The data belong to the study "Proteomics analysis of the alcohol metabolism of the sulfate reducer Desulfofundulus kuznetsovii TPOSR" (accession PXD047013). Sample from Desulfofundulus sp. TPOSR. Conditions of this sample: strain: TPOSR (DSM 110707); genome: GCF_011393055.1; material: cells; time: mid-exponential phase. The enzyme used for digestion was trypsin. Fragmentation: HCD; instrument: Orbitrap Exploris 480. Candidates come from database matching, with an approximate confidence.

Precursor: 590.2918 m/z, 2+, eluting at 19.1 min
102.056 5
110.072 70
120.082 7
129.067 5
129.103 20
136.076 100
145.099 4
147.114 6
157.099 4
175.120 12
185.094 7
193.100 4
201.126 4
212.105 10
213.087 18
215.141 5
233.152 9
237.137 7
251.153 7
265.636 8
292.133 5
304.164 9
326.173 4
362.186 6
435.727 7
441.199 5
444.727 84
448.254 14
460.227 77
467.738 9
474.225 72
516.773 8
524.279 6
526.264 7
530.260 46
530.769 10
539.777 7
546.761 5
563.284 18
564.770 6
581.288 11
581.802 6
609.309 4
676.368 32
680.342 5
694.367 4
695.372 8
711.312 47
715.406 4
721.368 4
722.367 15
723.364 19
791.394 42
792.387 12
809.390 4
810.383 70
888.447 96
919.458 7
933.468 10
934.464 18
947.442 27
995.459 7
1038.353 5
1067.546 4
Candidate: AGYPDLDTTAR 0.99
Bond coverage: 7 of 10 | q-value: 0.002 | Protein match: Tryptophan synthase alpha chain (trpA, A0A1M6HGU6) | Location: 27-37 | Precursor neutral mass: 1178.569 Da
Peak labels:
* 129.067 = b2
* 136.076 = imm(Y)
* 175.120 = y1
* 292.133 = b3
* 326.173 = internal PDL
* 435.727 = y8-18^2
* 441.199 = internal PDLD
* 444.727 = y8^2
* 448.254 = y4
* 526.264 = y9^2
* 563.284 = y5
* 581.288 = parent-18^2
* 676.368 = y6
* 791.394 = y7
* 888.447 = y8